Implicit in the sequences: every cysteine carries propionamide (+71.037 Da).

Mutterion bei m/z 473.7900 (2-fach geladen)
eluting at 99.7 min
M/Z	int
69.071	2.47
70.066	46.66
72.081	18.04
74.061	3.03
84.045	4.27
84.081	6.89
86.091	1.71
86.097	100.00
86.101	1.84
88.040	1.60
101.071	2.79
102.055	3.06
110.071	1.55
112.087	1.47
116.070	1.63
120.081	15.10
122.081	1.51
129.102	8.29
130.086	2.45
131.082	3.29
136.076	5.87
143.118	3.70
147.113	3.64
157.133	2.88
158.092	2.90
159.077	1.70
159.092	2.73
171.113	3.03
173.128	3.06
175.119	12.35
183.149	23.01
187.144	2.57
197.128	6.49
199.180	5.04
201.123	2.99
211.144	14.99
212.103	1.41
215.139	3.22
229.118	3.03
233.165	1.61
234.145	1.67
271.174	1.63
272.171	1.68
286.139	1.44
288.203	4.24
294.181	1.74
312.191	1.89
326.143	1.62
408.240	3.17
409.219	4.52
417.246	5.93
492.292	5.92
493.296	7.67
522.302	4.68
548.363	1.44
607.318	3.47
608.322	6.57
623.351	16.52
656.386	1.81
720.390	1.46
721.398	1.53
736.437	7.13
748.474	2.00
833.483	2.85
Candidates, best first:
#1 IPLTLFSR (0.50)
#2 LPLTLFSR (0.50)
These differ only by I and L, which have the same mass.
Explained peaks for the first candidate:
70.066  imm(P)
74.061  imm(T)
86.097  imm(L/I)
112.087  imm(R-17)
120.081  imm(F)
158.092  y1-17
175.119  y1
183.149  a2
187.144  int(LT-28)
197.128  int(LT-18)
211.144  b2
215.139  int(LT)
294.181  int(PLT-18)
312.191  int(PLT)
408.240  y7-18^2
409.219  y3
417.246  y7^2
522.302  y4
623.351  y5
736.437  y6
833.483  y7

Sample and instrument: Proteins were subjected to digestion with trypsin. The technique used to fragment the peptides was HCD.